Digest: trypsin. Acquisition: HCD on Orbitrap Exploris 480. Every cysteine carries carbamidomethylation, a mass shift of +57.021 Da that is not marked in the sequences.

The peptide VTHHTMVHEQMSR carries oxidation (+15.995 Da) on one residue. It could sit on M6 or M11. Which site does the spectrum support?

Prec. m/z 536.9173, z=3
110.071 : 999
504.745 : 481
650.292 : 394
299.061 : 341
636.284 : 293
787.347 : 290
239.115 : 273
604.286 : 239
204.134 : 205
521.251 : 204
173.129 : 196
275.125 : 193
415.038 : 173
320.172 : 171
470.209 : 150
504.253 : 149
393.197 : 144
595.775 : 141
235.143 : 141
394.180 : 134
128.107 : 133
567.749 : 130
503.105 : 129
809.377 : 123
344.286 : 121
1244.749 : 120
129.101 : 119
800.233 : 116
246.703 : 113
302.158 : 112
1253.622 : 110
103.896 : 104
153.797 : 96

M6 is the site: VTHHTM(+15.99)VHEQMSR. The fragment evidence, y4 at 521.251, y5 at 650.292 and y6 at 787.347, agrees with M6 but not with M11.

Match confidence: 0.99
Assigned peaks: 110.07 (immonium H) | 173.13 (a2) | 239.12 (int TH) | 275.13 (int HH) | 320.17 (b3-18) | 393.20 (y3) | 394.18 (y6^2) | 470.21 (y11^3) | 521.25 (y4) | 567.75 (y9^2) | 604.29 (y10-64^2) | 636.28 (y10^2) | 650.29 (y5) | 787.35 (y6)